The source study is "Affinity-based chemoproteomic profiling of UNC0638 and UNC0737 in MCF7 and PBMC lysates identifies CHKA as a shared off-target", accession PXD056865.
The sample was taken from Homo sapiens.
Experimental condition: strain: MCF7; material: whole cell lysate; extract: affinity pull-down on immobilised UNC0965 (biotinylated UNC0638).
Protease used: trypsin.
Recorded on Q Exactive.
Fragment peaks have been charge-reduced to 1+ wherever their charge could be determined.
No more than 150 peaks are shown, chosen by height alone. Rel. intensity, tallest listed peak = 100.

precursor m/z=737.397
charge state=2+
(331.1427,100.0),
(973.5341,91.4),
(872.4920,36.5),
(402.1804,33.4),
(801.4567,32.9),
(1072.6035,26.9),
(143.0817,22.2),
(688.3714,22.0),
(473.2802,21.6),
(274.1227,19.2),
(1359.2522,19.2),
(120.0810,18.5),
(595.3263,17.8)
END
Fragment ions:
y4	473.2802
y6 +SQ	688.3714
y7 +L	801.4567
y8 +A	872.4920
y9 +T	973.5341
y10 +V	1072.6035
b1 +(carb)-V	143.0817
b2 +M	274.1227
b3 +G	331.1427
b4 +A	402.1804
Putative peptide: (carb)-VMGAVTALSQALNR [probable]
Calculated mass: 1472.7769 Da | Cleavages seen: 9 of 13 | Protein: NF-kappa-B inhibitor-like protein 1 (NFKBIL1, Q9UBC1) | Position in protein: 362-375 | Organism: Homo sapiens | Neutral mass: 1472.779 Da